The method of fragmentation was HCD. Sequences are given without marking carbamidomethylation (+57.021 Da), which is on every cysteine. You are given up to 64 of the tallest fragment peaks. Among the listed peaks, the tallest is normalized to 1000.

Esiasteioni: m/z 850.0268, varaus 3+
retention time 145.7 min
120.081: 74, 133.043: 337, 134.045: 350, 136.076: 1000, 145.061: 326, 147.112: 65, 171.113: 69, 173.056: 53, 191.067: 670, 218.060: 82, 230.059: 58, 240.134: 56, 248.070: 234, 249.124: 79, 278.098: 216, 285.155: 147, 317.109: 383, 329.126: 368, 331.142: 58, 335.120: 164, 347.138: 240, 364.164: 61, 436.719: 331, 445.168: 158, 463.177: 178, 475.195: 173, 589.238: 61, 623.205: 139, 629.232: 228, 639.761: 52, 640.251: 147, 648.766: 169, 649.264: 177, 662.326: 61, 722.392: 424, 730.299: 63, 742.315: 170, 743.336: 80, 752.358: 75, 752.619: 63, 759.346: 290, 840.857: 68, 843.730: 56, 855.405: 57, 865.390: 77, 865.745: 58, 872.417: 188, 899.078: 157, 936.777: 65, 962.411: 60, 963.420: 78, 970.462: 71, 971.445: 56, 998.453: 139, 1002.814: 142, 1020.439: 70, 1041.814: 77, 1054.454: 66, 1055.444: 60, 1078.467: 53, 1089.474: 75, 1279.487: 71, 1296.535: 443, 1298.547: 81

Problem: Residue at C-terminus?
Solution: That is aspartate (D).

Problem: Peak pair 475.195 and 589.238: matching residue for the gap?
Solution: The interval measures 114.043 and matches asparagine (N), residue mass 114.043.

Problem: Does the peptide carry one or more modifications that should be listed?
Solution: No, none to report.

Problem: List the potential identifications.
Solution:
1. CSVQNGLLGCYPDRFGTCQGSGD, near certain, 99%

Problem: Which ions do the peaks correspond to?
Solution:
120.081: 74 F immonium, 133.043: 337 a1+, 134.045: 350 y1+, 136.076: 1000 Y immonium, 145.061: 326 int(GS), 147.112: 65 none, 171.113: 69 int(GL), 173.056: 53 y2-H2O+, 191.067: 670 y2+, 218.060: 82 int(GC), 230.059: 58 b2-H2O+, 240.134: 56 none, 248.070: 234 b2+, 249.124: 79 none, 278.098: 216 y3+, 285.155: 147 int(NGL), 317.109: 383 y4-H2O+, 329.126: 368 b3-H2O+, 331.142: 58 int(LGC), 335.120: 164 y4+, 347.138: 240 b3+, 364.164: 61 none, 436.719: 331 none, 445.168: 158 y5-H2O+, 463.177: 178 y5+, 475.195: 173 b4+, 589.238: 61 b5+, 623.205: 139 y6+, 629.232: 228 b6-NH3+, 639.761: 52 y12-H2O++, 640.251: 147 y12-NH3++, 648.766: 169 y12++, 649.264: 177 y12++ iso1, 662.326: 61 none, 722.392: 424 none, 730.299: 63 y13++, 742.315: 170 b7-NH3+, 743.336: 80 none, 752.358: 75 none, 752.619: 63 none, 759.346: 290 b7+, 840.857: 68 none, 843.730: 56 none, 855.405: 57 b8-NH3+, 865.390: 77 none, 865.745: 58 none, 872.417: 188 none, 899.078: 157 none, 936.777: 65 none, 962.411: 60 none, 963.420: 78 none, 970.462: 71 none, 971.445: 56 none, 998.453: 139 none, 1002.814: 142 none, 1020.439: 70 none, 1041.814: 77 none, 1054.454: 66 none, 1055.444: 60 none, 1078.467: 53 none, 1089.474: 75 b10+, 1279.487: 71 y12-NH3+, 1296.535: 443 y12+, 1298.547: 81 none

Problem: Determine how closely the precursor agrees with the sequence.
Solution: Calc. m/z 850.0265, error +0.3 ppm.

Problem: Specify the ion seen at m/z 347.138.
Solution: Ion: b3+. m/z: 347.138. Corresponds to the first 3 residues (CSV), charge 1+.